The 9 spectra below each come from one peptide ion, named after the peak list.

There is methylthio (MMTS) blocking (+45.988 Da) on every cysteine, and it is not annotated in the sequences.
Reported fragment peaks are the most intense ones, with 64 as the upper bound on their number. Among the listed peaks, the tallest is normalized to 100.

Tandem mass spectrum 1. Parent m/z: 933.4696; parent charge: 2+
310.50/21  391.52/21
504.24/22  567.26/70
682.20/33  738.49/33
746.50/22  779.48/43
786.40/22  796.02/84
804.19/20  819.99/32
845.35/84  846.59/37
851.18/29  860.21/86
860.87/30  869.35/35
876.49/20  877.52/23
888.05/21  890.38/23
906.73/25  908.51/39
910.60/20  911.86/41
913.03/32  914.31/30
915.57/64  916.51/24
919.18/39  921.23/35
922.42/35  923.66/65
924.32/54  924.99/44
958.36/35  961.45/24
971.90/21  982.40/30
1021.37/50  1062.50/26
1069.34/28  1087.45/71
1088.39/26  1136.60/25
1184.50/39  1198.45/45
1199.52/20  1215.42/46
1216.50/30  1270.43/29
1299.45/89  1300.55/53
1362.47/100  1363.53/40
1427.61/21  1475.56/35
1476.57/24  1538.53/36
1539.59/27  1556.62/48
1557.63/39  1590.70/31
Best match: FKDIFQEIYDKEYK (98%)
Explained intensity: 56%
Backbone bonds with an ion: 11 of 13
Measured neutral mass: 1864.925 Da
Fragment matches: {"y4": 567.26, "y5": 682.20, "y6": 845.35, "y7": 958.36, "y8": 1087.45, "y9": 1215.42, "y10": 1362.47, "y11": 1475.56, "y11++": 738.49, "y12": 1590.70, "y12++": 796.02, "b4": 504.24, "b6": 779.48, "b7": 908.51, "b8": 1021.37, "b9": 1184.50, "b10": 1299.45, "b11": 1427.61, "b12": 1556.62, "y8-H2O": 1069.34, "b7-H2O": 890.38, "y13++ or b13++": 860.21, "precursor-H2O++": 924.32, "y8 M+1": 1088.39, "y9 M+1": 1216.50, "b10 M+1": 1300.55, "y10 M+1": 1363.53, "y11 M+1": 1476.57, "b12 M+1": 1557.63}

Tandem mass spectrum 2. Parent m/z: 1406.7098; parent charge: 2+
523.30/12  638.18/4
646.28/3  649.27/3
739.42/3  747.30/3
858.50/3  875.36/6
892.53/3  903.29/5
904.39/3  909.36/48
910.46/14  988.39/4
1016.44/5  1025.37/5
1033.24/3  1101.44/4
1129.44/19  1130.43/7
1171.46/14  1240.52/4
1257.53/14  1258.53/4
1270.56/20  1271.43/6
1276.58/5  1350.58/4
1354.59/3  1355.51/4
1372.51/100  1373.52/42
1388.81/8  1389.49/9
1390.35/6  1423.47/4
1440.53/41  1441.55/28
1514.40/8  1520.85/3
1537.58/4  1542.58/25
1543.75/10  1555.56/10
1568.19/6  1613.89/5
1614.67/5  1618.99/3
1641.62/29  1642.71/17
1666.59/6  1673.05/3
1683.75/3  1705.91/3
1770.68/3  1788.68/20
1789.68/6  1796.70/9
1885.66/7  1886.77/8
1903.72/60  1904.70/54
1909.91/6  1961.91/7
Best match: RGDTPYGGVLLQDGIVFDGLTDVYNK (99%)
Explained intensity: 87%
Backbone bonds with an ion: 13 of 25
Measured neutral mass: 2811.405 Da
Fragment matches: {"y4": 523.30, "y5": 638.18, "y6": 739.42, "y8": 909.36, "y10": 1171.46, "y11": 1270.56, "y13": 1440.53, "y14": 1555.56, "y15": 1683.75, "y16": 1796.70, "y17": 1909.91, "b7": 747.30, "b9": 903.29, "b10": 1016.44, "b11": 1129.44, "b12": 1257.53, "b13": 1372.51, "b15": 1542.58, "b16": 1641.62, "b17": 1788.68, "b18": 1903.72, "y13-NH3": 1423.47, "y14-H2O": 1537.58, "y15-NH3": 1666.59, "b12-NH3": 1240.52, "b13-H2O": 1354.59, "b13-NH3": 1355.51, "b17-H2O": 1770.68, "b18-H2O": 1885.66, "a9": 875.36, "a10": 988.39, "a11": 1101.44, "b9 M+1": 904.39, "y8 M+1": 910.46, "b11 M+1": 1130.43, "b12 M+1": 1258.53, "y11 M+1": 1271.43, "b13 M+1": 1373.52, "y13 M+1": 1441.55, "b15 M+1": 1543.75, "b16 M+1": 1642.71, "b17 M+1": 1789.68, "b18 M+1": 1904.70}

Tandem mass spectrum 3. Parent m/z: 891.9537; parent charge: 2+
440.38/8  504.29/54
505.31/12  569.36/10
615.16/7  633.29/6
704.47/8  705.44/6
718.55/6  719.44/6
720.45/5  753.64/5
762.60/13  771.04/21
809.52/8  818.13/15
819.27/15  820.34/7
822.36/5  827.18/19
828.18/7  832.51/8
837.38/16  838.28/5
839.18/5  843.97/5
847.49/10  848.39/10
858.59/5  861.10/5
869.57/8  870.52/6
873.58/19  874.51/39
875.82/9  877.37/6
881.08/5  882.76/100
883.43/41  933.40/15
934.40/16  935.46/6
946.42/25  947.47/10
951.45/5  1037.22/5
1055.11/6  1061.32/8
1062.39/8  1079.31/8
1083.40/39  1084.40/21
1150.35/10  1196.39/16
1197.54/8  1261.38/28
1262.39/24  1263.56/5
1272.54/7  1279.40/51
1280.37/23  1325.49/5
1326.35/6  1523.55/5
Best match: ELSQEIHNQAEPFLK (99%)
Explained intensity: 66%
Backbone bonds with an ion: 10 of 14
Measured neutral mass: 1781.893 Da
Fragment matches: {"y4": 504.29, "y5": 633.29, "y6": 704.47, "y7": 832.51, "y8": 946.42, "y9": 1083.40, "y10": 1196.39, "y11": 1325.49, "y13++": 771.04, "y14++": 827.18, "b7": 837.38, "b8": 951.45, "b9": 1079.31, "b10": 1150.35, "b11": 1279.40, "y5-H2O": 615.16, "b7-H2O": 819.27, "b8-H2O": 933.40, "b8-NH3": 934.40, "b9-H2O": 1061.32, "b9-NH3": 1062.39, "b11-H2O": 1261.38, "precursor-H2O++": 882.76, "y4 M+1": 505.31, "b7 M+1": 838.28, "b8-NH3 M+1": 935.46, "y8 M+1": 947.47, "y9 M+1": 1084.40, "y10 M+1": 1197.54, "b11-H2O M+1": 1262.39, "b11 M+1": 1280.37}

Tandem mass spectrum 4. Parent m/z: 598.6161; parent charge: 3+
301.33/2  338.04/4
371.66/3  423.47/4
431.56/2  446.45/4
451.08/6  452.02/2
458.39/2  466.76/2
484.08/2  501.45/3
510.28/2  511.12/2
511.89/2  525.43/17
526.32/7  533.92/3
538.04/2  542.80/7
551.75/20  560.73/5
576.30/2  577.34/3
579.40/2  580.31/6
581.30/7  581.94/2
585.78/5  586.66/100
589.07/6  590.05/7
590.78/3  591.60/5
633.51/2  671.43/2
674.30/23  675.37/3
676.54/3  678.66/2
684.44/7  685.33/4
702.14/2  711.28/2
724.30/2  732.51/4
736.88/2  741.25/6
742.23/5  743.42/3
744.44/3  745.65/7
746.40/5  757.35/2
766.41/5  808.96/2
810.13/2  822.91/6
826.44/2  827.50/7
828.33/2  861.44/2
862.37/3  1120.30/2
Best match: KNDESSTVASTPAAEMR (90%)
Explained intensity: 17%
Backbone bonds with an ion: 5 of 16
Measured neutral mass: 1792.826 Da
Fragment matches: {"y5": 577.34, "y6": 674.30, "y8": 862.37, "b8": 861.44, "b9++": 466.76, "b10++": 510.28, "b11++": 560.73, "b11-H2O++": 551.75, "y6 M+1": 675.37}

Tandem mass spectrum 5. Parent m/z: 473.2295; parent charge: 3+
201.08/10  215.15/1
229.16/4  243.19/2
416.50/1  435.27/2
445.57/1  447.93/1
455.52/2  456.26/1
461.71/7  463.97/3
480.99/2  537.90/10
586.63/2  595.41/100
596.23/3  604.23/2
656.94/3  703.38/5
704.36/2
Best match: DLDNANEEELKK (90%)
Explained intensity: 75%
Backbone bonds with an ion: 2 of 11
Measured neutral mass: 1416.667 Da
Fragment matches: {"y9++": 537.90, "y10++": 595.41, "b2": 229.16, "a2": 201.08}

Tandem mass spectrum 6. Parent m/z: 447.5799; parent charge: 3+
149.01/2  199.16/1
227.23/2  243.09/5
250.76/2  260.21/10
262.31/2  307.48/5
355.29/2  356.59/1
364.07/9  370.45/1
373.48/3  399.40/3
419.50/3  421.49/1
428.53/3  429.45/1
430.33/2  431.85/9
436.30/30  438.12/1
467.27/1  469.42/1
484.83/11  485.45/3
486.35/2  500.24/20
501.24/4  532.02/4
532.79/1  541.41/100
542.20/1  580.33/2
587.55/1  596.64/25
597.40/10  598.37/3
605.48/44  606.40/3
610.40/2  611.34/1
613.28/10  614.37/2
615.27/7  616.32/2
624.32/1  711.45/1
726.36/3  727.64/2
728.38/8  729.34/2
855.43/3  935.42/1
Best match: MQLLEIITHDK (99%)
Explained intensity: 69%
Backbone bonds with an ion: 7 of 10
Measured neutral mass: 1339.718 Da
Fragment matches: {"y4": 500.24, "y5": 613.28, "y6": 726.36, "y6++": 364.07, "y7": 855.43, "y8++": 484.83, "y9++": 541.41, "y10++": 605.48, "b2": 260.21, "b5": 615.27, "b6": 728.38, "y10-H2O++ or y10-NH3++": 596.64, "y4 M+1": 501.24, "y5 M+1": 614.37, "b5 M+1": 616.32, "b6 M+1": 729.34}

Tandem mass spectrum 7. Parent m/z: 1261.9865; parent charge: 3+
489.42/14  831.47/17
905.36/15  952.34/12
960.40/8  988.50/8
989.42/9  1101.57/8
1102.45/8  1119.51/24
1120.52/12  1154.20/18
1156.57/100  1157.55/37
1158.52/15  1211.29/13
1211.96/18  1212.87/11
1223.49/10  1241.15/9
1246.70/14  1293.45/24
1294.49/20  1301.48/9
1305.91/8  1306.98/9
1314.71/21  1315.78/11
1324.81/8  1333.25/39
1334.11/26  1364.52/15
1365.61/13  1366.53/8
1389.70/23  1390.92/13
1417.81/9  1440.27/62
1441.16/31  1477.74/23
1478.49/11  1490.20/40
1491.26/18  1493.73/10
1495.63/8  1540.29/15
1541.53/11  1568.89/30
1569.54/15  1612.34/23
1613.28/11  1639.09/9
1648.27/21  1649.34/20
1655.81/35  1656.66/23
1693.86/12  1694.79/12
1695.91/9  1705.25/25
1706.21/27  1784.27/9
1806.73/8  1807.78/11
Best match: KVFVSSGTVTINEDSSVQVLAEEAHPVENLDLSAAK (99%)
Explained intensity: 67%
Backbone bonds with an ion: 20 of 35
Measured neutral mass: 3782.938 Da
Fragment matches: {"y5": 489.42, "y8": 831.47, "y9": 960.40, "y11": 1156.57, "y12": 1293.45, "y13": 1364.52, "y14": 1493.73, "y16": 1693.86, "y17": 1806.73, "y22++": 1154.20, "y23++": 1211.96, "y25++": 1333.25, "y26++": 1389.70, "y27++": 1440.27, "y28++": 1490.20, "y29++": 1540.29, "y30++": 1568.89, "y31++": 1612.34, "y32++": 1655.81, "b9": 905.36, "b11": 1119.51, "b14": 1477.74, "b25++": 1314.71, "b31++": 1648.27, "b34++": 1784.27, "b10-H2O": 988.50, "b19++ or b10-NH3": 989.42, "b11-H2O or y21-H2O++": 1101.57, "y33++ or b32++": 1705.25, "b11 M+1": 1120.52, "y11 M+1": 1157.55, "y12 M+1": 1294.49, "y13 M+1": 1365.61, "y16 M+1": 1694.79, "y17 M+1": 1807.78}

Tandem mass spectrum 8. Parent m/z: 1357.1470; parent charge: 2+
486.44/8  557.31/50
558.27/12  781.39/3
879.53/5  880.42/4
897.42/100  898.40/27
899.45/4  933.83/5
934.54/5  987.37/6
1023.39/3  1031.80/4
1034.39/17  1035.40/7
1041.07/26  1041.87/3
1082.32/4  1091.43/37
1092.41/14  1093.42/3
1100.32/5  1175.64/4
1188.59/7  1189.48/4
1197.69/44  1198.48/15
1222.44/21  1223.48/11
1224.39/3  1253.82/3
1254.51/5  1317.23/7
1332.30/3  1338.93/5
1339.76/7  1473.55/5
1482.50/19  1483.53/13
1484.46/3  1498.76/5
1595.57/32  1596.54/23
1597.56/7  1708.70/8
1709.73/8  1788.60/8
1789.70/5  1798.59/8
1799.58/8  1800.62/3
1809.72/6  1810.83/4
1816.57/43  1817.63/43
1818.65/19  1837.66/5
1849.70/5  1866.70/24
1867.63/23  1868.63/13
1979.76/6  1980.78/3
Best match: GCIPTDTIGTILEMMGHPQDAPTLR (99%)
Explained intensity: 80%
Backbone bonds with an ion: 13 of 24
Measured neutral mass: 2712.279 Da
Fragment matches: {"y5": 557.31, "y8": 897.42, "y9": 1034.39, "y10": 1091.43, "y11": 1222.44, "y13": 1482.50, "y14": 1595.57, "y15": 1708.70, "y16": 1809.72, "y17": 1866.70, "y17++": 933.83, "y18": 1979.76, "y19++": 1041.07, "y22++": 1197.69, "b17": 1816.57, "y17-NH3": 1849.70, "b10-H2O": 987.37, "b11-H2O": 1100.32, "b14-H2O": 1473.55, "b17-H2O": 1798.59, "a17": 1788.60, "y5 M+1": 558.27, "y8 M+1": 898.40, "y9 M+1": 1035.40, "y10 M+1": 1092.41, "y11 M+1": 1223.48, "y13 M+1": 1483.53, "y14 M+1": 1596.54, "y15 M+1": 1709.73, "b17-H2O M+1": 1799.58, "y16 M+1": 1810.83, "b17 M+1": 1817.63, "y17 M+1": 1867.63, "y18 M+1": 1980.78}

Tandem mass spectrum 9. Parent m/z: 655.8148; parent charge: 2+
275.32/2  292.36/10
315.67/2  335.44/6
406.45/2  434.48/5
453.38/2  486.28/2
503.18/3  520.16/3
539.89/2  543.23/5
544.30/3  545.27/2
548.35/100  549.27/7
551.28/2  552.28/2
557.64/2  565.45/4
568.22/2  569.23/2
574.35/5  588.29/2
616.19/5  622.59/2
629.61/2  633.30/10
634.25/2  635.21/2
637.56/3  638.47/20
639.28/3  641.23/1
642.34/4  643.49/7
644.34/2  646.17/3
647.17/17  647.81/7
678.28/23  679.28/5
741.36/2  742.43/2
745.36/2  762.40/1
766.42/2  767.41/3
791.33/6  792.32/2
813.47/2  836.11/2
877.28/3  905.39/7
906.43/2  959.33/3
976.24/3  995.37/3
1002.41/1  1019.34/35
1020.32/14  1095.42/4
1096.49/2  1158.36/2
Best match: YQNNIEDVTSK (99%)
Explained intensity: 37%
Backbone bonds with an ion: 7 of 10
Measured neutral mass: 1309.615 Da
Fragment matches: {"y6": 678.28, "y7": 791.33, "y8": 905.39, "y8++": 453.38, "y9": 1019.34, "y10++": 574.35, "b2": 292.36, "b4": 520.16, "b5": 633.30, "b7": 877.28, "b8": 976.24, "b4-NH3": 503.18, "b5-NH3": 616.19, "b8-NH3": 959.33, "b5 M+1": 634.25, "y6 M+1": 679.28, "y7 M+1": 792.32, "y8 M+1": 906.43, "y9 M+1": 1020.32}

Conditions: Sample organism: Bemisia tabaci. Recorded for this sample: material: whole adult insects; medium: cotton seedlings. The peptides result from digestion with trypsin. MS/MS acquired on LTQ Orbitrap Velos. Low-resolution MS/MS; allow 0.5 m/z on fragment masses.